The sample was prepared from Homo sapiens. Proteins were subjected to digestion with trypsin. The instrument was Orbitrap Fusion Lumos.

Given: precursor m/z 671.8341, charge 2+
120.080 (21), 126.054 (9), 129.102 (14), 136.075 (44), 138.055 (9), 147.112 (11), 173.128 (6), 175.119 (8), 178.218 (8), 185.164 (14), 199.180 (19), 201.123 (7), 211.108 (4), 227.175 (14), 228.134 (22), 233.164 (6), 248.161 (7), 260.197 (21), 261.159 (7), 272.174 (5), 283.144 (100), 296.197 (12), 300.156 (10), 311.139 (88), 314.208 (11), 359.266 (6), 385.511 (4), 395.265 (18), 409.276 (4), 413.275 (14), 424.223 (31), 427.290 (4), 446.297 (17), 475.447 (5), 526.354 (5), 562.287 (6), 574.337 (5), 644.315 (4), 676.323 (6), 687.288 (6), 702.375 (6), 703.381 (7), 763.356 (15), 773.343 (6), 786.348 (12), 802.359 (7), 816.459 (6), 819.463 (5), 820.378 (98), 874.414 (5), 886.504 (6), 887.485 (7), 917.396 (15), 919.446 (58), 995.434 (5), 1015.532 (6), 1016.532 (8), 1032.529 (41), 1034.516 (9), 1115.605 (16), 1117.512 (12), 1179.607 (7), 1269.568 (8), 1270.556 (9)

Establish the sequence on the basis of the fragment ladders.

The precursor ion (m/z 671.8341, charge 2+) has a neutral mass of 1341.654 Da.

For the y series, read from the C-terminus and start from water plus a proton (19.018):
y1 147.112: +128.094 = K
y2 248.161: +101.049 = T
y? 562.287: +314.126 = a gap consistent with Q + W
y? 676.323: +114.036 = N
y? 763.356: +87.033 = S
y? 820.378: +57.022 = G
y? 919.446: +99.068 = V
y? 1032.529: +113.083 = L/I
y? 1179.607: +147.078 = F
From the last y ion up to MH+: 163.05 = Y

b ladder, starting at 1.007 for a proton, read from the N-terminus:
b2 311.139: +310.132 = a gap consistent with F + Y
b3 424.223: +113.084 = L/I

So far the sequence reads YFLVGSN[314.126]TK, with masses in place of the unread parts. Read L as L or I.

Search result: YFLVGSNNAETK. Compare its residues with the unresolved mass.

Gap 314.126 -> NAE (314.123)
Whole peptide: calculated 1341.656 Da, measured 1341.654.

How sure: confident, 99%
Matched peaks: y1 (147.11) | y2 (248.16) | y5 (562.29) | y6 (676.32) | y7 (763.36) | y8 (820.38) | y9 (919.45) | y10 (1032.53) | y11 (1179.61) | b2 (311.14) | b3 (424.22) | y1-H2O (129.10) | a2 (283.14) | internal-FL-CO (233.16) | internal-FL (261.16) | F immonium (120.08) | Y immonium (136.08)